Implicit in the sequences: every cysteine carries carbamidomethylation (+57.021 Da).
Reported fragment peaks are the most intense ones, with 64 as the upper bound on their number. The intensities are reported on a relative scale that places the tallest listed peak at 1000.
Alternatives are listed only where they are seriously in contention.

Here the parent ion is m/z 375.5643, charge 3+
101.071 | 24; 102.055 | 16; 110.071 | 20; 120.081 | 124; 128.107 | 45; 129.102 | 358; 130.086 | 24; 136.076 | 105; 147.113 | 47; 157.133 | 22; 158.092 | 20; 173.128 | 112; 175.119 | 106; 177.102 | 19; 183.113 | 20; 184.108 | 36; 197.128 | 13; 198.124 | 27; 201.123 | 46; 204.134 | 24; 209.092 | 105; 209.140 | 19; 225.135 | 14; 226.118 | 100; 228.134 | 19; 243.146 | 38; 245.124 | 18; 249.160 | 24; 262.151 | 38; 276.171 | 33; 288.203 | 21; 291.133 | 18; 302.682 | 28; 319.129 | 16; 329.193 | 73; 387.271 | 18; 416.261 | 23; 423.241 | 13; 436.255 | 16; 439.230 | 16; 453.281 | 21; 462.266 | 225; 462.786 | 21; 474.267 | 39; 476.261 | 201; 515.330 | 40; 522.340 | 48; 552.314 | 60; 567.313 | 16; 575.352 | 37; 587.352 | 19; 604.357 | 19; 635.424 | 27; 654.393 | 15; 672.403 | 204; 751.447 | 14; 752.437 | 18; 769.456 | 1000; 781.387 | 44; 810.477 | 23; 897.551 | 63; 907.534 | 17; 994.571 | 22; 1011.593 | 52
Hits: {"INKPPLSLSR": 0.99}
Elemental formula: C50H89N15O14; Calculated monoisotopic mass: 1123.6713 Da; Explained intensity: 51%; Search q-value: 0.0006; Order taken from the database: S7-L8
Ions assigned: y1-NH3 = 158.09 | internal LS-CO = 173.13 | y1 = 175.12 | internal LS-H2O = 183.11 | internal LS = 201.12 | b2 = 228.13 | internal NK = 243.15 | y2-NH3 = 245.12 | y2 = 262.15 | b4-NH3 = 436.26 | b4 = 453.28 | y4 = 462.27 | y5 = 575.35 | y6-H2O = 654.39 | y6 = 672.40 | y7-H2O = 751.45 | y7 = 769.46 | y8 = 897.55 | y9-NH3 = 994.57 | y9 = 1011.59

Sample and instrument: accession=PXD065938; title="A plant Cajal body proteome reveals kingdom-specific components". Material from Nicotiana benthamiana was analysed. The sample: material: leaf nuclear fractions and isolated Cajal bodies; extract: fluorescence-activated sorted nuclei and particles, crosslink reversed; method: label-free, Orbitrap Exploris 480, top20 HCD; pooled peak list. Protein digestion was performed with trypsin. Multiply charged fragments may be listed at their singly charged m/z, since the data were charge-deconvoluted.